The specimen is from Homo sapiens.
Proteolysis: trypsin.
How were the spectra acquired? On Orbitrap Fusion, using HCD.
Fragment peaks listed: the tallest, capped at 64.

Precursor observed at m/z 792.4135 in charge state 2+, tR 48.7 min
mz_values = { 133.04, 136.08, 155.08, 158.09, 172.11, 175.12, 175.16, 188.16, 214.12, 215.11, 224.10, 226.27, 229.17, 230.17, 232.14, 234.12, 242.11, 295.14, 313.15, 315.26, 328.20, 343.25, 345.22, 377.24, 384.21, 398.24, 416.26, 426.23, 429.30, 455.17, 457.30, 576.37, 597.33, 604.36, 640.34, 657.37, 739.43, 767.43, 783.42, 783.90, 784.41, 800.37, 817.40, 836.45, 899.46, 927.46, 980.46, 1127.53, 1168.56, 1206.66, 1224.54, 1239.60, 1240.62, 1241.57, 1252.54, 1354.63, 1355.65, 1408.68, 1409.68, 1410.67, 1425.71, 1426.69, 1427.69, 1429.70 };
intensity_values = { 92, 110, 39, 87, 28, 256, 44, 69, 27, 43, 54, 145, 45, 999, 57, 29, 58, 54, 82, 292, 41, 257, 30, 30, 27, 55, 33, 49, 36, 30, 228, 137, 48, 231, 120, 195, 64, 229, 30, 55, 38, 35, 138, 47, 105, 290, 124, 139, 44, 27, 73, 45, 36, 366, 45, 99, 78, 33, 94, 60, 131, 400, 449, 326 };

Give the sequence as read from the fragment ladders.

Precursor neutral mass is 1582.812 Da (m/z 792.4135, charge state 2+).

y series, C-terminal residue first, counted from water plus a proton (19.018):
y1 175.12: +156.10 = R
y2 232.14: +57.02 = G
y3 345.22: +113.08 = L/I
y4 416.26: +71.04 = A
y? 657.37: +241.11 = an open gap
y? 817.40: +160.03 = C(+57.02)
y? 980.46: +163.06 = Y
y? 1127.53: +147.07 = F
y? 1241.57: +114.04 = N
Beyond the last y ion, up to the whole peptide (MH+): 342.25 = L/I with the terminal +229.16

The b ions, taken from the N-terminus, build up from a proton (1.007):
b1 343.25: +342.24 = L/I with the terminal +229.16
b2 457.30: +114.05 = N
b3 604.36: +147.06 = F
b4 767.43: +163.07 = Y
b5 927.46: +160.03 = C(+57.02)
b? 1168.56: +241.10 = an open gap
b? 1239.60: +71.04 = A
Gap from the last b ion to MH+ - H2O: 326.21 = an open gap

From these steps alone: (tmt)-LNFYC(cam)[gap 241.10]ALGR. L stands for leucine or isoleucine, which have the same mass.

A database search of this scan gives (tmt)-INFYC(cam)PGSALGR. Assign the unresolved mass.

Gap 241.10 -> PGS (241.106)
Total: 1582.813 Da calculated, 1582.812 Da from the precursor.

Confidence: secure, 99%
Assignments: 175.12 (y1) | 232.14 (y2) | 345.22 (y3) | 416.26 (y4) | 657.37 (y7) | 817.40 (y8) | 980.46 (y9) | 1127.53 (y10) | 1241.57 (y11) | 343.25 (b1) | 457.30 (b2) | 604.36 (b3) | 767.43 (b4) | 927.46 (b5) | 1168.56 (b8) | 1239.60 (b9) | 158.09 (y1-NH3) | 215.11 (y2-NH3) | 328.20 (y3-NH3) | 640.34 (y7-NH3) | 800.37 (y8-NH3) | 1224.54 (y11-NH3) | 315.26 (a1) | 429.30 (a2) | 576.37 (a3) | 739.43 (a4) | 899.46 (a5) | 783.90 (prec-NH3++) | 155.08 (PG internal) | 224.10 (PGS-H2O internal) | 242.11 (PGS internal) | 313.15 (PGSA internal) | 426.23 (PGSAL internal) | 133.04 (imm. C(cam)) | 136.08 (imm. Y) | 230.17 (whole tag)